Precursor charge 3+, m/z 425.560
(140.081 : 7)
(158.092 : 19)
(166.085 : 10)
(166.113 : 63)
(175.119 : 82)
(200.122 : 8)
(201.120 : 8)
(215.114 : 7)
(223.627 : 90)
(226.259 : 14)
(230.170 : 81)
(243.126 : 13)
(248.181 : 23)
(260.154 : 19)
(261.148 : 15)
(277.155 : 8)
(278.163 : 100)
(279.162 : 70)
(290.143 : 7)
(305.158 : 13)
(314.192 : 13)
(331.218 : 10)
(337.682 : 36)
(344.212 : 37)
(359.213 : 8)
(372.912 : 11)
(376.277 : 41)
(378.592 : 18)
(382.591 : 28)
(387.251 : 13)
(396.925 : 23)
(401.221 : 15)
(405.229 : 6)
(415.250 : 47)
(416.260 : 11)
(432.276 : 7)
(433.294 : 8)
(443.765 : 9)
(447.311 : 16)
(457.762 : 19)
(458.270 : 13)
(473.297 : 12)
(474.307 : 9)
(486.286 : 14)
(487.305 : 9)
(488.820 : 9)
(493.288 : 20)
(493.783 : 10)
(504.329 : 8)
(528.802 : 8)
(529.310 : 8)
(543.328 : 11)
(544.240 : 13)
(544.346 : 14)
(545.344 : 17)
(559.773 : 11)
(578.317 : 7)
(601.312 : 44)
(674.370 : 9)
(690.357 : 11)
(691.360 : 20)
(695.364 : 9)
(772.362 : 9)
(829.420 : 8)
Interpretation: [TMT6plex]-NAADLDDRR
Confidence in the match: 99%
Could also be: none
Modified residues: a TMT 6/10/11-plex tag on the N-terminus; Calculated monoisotopic mass: 1273.6578 Da; Share of listed intensity explained: 44%; Backbone bonds with an ion: 7 of 8; Source protein: Calmin (CLMN, Q96JQ2); Residues: 933-941; Species: Homo sapiens; Neutral mass: 1273.658 Da
Annotated peaks:
ion	m/z
y1	175.12
y2	331.22
y2²⁺	166.11
y3²⁺	223.63
y5²⁺	337.68
b1	344.21
b2	415.25
b3	486.29
b4	601.31
b6	829.42
y1-NH3	158.09
y2-NH3	314.19
y3-NH3²⁺	215.11
y4-NH3	544.24
y6-NH3	772.36
a2	387.25
tag ion	230.17

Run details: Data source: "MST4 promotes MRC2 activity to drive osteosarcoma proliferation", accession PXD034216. Source species: Homo sapiens. Proteins were cut into peptides with trypsin. The spectra come from Orbitrap Fusion, and fragmentation was by HCD.